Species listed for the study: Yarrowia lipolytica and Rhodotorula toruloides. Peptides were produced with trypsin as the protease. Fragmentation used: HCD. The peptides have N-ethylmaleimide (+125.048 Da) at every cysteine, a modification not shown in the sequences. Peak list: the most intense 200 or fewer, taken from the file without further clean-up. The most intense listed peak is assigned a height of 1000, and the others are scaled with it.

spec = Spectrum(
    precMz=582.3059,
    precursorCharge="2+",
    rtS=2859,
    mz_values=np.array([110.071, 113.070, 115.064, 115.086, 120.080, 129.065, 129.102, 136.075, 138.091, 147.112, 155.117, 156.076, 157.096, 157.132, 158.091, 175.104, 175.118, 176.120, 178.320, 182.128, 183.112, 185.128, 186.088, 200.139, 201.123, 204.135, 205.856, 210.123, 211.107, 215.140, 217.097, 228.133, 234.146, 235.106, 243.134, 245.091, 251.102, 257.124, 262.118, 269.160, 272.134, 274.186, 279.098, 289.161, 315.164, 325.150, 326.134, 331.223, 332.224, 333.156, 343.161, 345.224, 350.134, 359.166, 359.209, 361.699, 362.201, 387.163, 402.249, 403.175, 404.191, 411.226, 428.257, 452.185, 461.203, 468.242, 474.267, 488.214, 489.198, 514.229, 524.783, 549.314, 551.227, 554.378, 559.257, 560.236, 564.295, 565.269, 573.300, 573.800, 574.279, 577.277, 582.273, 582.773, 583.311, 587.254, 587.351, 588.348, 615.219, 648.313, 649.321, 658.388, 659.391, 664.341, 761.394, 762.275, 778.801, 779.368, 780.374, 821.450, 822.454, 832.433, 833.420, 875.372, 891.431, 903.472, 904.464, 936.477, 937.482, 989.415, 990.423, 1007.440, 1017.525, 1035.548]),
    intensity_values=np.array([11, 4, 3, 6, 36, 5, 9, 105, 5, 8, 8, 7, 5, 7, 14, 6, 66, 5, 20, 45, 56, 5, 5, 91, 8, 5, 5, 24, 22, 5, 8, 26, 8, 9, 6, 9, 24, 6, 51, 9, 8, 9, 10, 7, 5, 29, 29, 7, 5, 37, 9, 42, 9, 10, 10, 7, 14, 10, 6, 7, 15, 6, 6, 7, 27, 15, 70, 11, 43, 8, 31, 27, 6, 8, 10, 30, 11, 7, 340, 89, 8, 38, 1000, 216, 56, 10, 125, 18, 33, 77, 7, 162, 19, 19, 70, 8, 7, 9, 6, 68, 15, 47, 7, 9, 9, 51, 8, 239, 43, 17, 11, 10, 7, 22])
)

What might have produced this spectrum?
QVDYALEAVR, probability 99%

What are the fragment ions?
136.075 = immonium Y; 157.132 = int AL-CO; 158.091 = y1-NH3; 175.118 = y1; 176.120 = y1 iso1; 185.128 = int AL; 200.139 = a2; 210.123 = b2-H2O; 211.107 = b2-NH3; 215.140 = int LE-CO; 228.133 = b2; 235.106 = int YA; 243.134 = int LE; 251.102 = int DY-CO; 274.186 = y2; 279.098 = int DY; 315.164 = a3; 325.150 = b3-H2O; 326.134 = b3-NH3; 343.161 = b3; 345.224 = y3; 350.134 = int DYA; 411.226 = y7++; 474.267 = y4; 488.214 = b4-H2O; 489.198 = b4-NH3; 559.257 = b5-H2O; 560.236 = b5-NH3; 573.300 = precursor-H2O++; 573.800 = precursor-H2O++ iso1; 587.351 = y5; 658.388 = y6; 659.391 = y6 iso1; 821.450 = y7; 822.454 = y7 iso1; 936.477 = y8; 937.482 = y8 iso1; 1017.525 = y9-H2O; 1035.548 = y9